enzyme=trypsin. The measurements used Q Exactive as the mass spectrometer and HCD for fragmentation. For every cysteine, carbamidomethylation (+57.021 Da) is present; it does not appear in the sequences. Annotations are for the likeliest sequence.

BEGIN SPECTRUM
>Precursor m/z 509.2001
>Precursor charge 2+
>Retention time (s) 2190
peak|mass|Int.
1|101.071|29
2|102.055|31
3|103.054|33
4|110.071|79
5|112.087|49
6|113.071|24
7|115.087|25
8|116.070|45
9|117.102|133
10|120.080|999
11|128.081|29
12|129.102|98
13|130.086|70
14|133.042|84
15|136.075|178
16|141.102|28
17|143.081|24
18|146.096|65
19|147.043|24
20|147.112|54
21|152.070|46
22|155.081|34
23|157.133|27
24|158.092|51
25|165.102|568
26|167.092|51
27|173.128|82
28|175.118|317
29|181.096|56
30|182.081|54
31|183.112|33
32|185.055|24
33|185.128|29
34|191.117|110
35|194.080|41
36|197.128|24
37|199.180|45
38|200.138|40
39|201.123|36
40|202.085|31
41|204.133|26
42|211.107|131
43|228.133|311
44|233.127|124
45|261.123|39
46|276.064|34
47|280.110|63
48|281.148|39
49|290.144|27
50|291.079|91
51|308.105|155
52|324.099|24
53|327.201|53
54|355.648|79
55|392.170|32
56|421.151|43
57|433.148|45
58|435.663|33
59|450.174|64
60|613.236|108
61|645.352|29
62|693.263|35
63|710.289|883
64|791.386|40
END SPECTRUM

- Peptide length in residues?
  Its length is 7 residues.

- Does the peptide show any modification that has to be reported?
  Modifications to report: none.

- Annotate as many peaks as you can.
  imm(R-NH3) 112.087, imm(F) 120.080, imm(C(cam)) 133.042, imm(Y) 136.075, y1-NH3 158.092, y1 175.118, int PY-CO 233.127, int PY 261.123, int CD 276.064, a2 280.110, y2 290.144, b2 308.105, int YC 324.099, y5++ 355.648, int CPY 421.151, y3-NH3 433.148, y6++ 435.663, y3 450.174, y4 613.236, y5-NH3 693.263, y5 710.289

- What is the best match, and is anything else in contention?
  1. FCPYCDR | firm

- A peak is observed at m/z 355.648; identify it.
  m/z 355.648: y5++, the last 5 residues (PYCDR), charge 2+.

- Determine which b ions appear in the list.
  b2.